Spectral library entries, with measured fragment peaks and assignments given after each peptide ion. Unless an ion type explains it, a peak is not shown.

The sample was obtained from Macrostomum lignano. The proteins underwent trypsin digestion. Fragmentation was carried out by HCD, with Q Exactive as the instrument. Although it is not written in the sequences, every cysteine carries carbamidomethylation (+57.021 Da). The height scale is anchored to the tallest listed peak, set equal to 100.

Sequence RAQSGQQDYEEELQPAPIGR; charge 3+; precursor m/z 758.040
101.072	10.49% [immonium Q]
102.056	14.26% [immonium E]
136.076	31.10% [immonium Y]
175.119	18.73% [y1]
232.140	6.59% [y2]
305.687	6.60% [y6(2+)]
356.204	6.23% [b3]
442.277	19.98% [y4]
513.313	9.32% [y5]
610.368	100.00% [y6]
628.320	8.04% [b6]
646.780	6.41% [b11(2+)]
721.402	6.15% [y7-17]
738.428	15.83% [y7]
756.373	6.94% [b7]
851.509	7.53% [y8]
871.401	19.84% [b8]
1034.466	13.57% [b9]
1163.508	11.19% [b10]
1421.586	11.33% [b12]
Match probability: 0.99